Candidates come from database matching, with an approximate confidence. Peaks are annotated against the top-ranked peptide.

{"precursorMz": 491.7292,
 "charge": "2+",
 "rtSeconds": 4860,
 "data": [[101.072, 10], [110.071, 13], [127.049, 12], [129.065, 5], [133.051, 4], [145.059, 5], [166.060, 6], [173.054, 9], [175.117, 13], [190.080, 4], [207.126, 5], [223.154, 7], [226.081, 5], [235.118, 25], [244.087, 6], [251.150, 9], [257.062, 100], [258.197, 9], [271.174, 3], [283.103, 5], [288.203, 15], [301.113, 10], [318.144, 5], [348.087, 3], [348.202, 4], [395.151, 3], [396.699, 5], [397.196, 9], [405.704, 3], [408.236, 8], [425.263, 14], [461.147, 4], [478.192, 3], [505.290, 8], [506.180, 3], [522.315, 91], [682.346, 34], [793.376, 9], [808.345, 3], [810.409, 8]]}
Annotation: y1 +R (175.12), y2 +L (288.20), y3 +H (425.26), y4 +P (522.32), y5 +C(cam) (682.35), y6 +Q (810.41), y6^2+ (405.70), b2 +GD (173.05), b3 +Q (301.11), b4 +C(cam) (461.15), b7 +PHL (808.35), y2-NH3 (271.17), y3-NH3 (408.24), y4-NH3 (505.29), y6-NH3 (793.38), y6-NH3^2+ (397.20), b3-H2O (283.10), a2 (145.06), int. PH-CO (207.13), int. HL-CO (223.15), int. PH (235.12), int. HL (251.15), int. PHL (348.20), int. C(cam)PH (395.15), Q immonium (101.07), H immonium (110.07)
Suggested sequence: GDQC(cam)PHLR [confident, 99%]
PTMs: carbamidomethylation on C4 | Molecular formula: C39H63N15O13S | Precursor error: -1.2 ppm | Share of listed intensity explained: 66% | Bonds covered: 6 of 7 | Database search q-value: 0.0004 | Cleavage: one end was not made by the enzyme

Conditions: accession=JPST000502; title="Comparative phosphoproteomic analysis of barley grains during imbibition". Experimental condition: organism: Hordeum vulgare; strain: Golden Promise; material: embryo; extract: phosphopeptide enrichment (HAMMOC, titania). The digesting enzyme was trypsin. For these measurements the instrument was TripleTOF 5600.